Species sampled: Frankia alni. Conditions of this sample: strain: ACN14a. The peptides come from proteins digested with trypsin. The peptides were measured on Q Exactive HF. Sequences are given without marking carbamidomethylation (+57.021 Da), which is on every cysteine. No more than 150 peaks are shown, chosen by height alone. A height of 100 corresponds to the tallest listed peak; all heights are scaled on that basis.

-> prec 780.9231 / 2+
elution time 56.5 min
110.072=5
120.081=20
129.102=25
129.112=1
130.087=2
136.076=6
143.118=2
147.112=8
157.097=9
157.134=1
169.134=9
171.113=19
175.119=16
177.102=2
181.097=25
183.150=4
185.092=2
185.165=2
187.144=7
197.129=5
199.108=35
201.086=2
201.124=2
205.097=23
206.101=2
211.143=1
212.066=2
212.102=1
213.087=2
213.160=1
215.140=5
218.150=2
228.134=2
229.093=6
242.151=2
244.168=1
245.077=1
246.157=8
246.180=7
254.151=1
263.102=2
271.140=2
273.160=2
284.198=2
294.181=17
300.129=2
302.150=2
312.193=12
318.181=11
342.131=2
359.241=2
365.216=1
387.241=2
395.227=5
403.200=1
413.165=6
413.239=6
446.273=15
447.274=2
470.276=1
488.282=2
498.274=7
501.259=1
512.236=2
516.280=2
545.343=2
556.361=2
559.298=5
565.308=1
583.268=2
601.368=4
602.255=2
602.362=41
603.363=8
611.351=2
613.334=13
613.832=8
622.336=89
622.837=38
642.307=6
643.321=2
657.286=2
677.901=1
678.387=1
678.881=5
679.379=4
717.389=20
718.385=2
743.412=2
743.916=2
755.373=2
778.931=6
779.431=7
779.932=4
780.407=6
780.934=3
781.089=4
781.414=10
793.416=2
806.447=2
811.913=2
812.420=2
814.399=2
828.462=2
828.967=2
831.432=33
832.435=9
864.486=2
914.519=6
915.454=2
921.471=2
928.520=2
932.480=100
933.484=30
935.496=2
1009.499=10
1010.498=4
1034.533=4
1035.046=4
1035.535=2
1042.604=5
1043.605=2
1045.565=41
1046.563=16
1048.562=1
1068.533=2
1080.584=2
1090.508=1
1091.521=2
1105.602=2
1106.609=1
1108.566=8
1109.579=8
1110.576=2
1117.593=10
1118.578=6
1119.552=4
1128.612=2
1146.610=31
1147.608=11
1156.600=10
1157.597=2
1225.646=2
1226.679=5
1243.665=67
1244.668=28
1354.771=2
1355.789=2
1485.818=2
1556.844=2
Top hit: FGLPTITNDGVSIAR
P(correct): 0.99
Molecular formula: C69H113N19O22 | Theoretical neutral mass: 1559.8308 Da | Explained intensity: 75% | Protein match: Chaperonin GroEL 3 (groEL3, Q0RBS5) | Observed mass: 1559.832 Da | Stretches of unproven order: F1-G2
Annotated peaks:
Imm-F 120.081
GV-CO internal 129.102
Imm-R 129.112
GL-CO internal 143.118
GV internal 157.097
GL internal 171.113
y1 175.119
a2 177.102
PT-H2O internal 181.097
LP-CO internal 183.150
TI-CO internal 187.144
TI-H2O internal 197.129
PT internal 199.108
SI internal 201.124
b2 205.097
b2 isotope 206.101
LP internal 211.143
TI internal 215.140
y2 246.157
LPT-H2O internal 294.181
LPT internal 312.193
b3 318.181
y3 359.241
PTIT internal 413.239
y4 446.273
y4 isotope 447.274
b5-H2O 498.274
b5 516.280
y5 545.343
y6 602.362
y6 isotope 603.363
b6-H2O 611.351
y12-H2O 2+ 613.334
y12-H2O 2+ isotope 613.832
y12 2+ 622.336
y12 2+ isotope 622.837
PTITND internal 642.307
y13 2+ 678.881
y13 2+ isotope 679.379
y7 717.389
y8-NH3 814.399
y8 831.432
y8 isotope 832.435
y9-NH3 915.454
y9 932.480
y9 isotope 933.484
y10 1045.565
y10 isotope 1046.563
y11-H2O 1128.612
y11 1146.610
y11 isotope 1147.608
y12-H2O 1225.646
y12 1243.665
y12 isotope 1244.668